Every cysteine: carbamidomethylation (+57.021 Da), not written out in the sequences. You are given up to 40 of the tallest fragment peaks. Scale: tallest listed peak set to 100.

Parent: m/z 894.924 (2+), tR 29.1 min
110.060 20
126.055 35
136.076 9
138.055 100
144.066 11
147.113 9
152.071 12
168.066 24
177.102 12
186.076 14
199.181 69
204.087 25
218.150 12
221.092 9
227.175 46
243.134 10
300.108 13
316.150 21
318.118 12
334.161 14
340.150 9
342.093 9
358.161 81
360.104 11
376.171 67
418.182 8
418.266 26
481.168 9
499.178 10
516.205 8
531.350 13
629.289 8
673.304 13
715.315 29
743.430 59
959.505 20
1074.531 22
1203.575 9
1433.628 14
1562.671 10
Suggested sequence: LLEDDEDSEPDISLAK (prob. 99%)
Mods: none
Molecular formula: C75H121N17O33
Monoisotopic mass: 1787.8313 Da
Share of listed intensity explained: 51%
Backbone bonds with an ion: 10 of 15
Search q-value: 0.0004
From protein: DUF1840 domain-containing protein (JBJ86_00650, A0A378KRR7)
Position in protein: 62-77
Protein's organism: Legionella pneumophila
Neutral mass: 1787.833 Da
Residues the ladder does not order: S8-E9, P10-D11, S13-L14
Peak annotations:
147.11,y1
218.15,y2
418.27,y4
531.35,y5
743.43,y7
959.51,y9
1074.53,y10
1203.58,y11
1433.63,y13
1562.67,y14
227.18,b2
715.32,b6
199.18,a2
316.15,int(DIS)
340.15,int(LED-H2O)
342.09,int(EDD-H2O)
358.16,int(LED)
360.10,int(EDD)

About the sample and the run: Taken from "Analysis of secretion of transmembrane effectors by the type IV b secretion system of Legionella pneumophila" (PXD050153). In terms of species, the sample is from Legionella pneumophila. Digestion was done with trypsin. MS instrument: Q Exactive | fragmentation: HCD.